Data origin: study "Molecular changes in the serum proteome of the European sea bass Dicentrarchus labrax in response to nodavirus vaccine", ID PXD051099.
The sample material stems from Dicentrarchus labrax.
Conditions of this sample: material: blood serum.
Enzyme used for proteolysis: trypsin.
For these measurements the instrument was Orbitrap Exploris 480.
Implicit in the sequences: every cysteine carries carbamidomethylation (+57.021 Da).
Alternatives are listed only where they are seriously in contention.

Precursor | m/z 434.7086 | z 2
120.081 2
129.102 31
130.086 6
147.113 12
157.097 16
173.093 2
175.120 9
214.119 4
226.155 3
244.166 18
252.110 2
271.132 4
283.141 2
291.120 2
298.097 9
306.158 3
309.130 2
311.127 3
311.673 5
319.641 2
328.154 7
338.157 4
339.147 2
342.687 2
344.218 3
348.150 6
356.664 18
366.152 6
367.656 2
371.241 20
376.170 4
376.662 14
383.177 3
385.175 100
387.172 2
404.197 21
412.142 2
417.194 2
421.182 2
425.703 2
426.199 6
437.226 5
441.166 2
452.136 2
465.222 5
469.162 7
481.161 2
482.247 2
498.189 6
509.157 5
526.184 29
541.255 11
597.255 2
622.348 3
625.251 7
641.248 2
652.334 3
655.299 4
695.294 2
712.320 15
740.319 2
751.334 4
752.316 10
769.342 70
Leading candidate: VGGNHCPK, probability 99%
Modifications: only the fixed ones; Calculated monoisotopic mass: 867.4021 Da; Bond coverage: 7 of 7; Precursor neutral mass: 867.403 Da; Cleavage: one end was not made by the enzyme; Order taken from the database: none
Labelled peaks: a2 (129.10) | y1-NH3 (130.09) | y1 (147.11) | b2 (157.10) | b3 (214.12) | y2-H2O (226.16) | y2 (244.17) | internal-NH (252.11) | y4^2 (271.13) | internal-HC (298.10) | internal-GNH (309.13) | y5-NH3^2 (319.64) | y5^2 (328.15) | y6-NH3^2 (348.15) | y6^2 (356.66) | internal-GGNH (366.15) | y7-NH3^2 (376.66) | y7^2 (385.18) | y3-NH3 (387.17) | y3 (404.20) | internal-NHC (412.14) | precursor-H2O^2 (425.70) | precursor-NH3^2 (426.20) | a5 (437.23) | b5 (465.22) | internal-GNHC (469.16) | y4 (541.26) | a6 (597.26) | b6 (625.25) | y5 (655.30) | y6-NH3 (695.29) | y6 (712.32) | y7-NH3 (752.32) | y7 (769.34)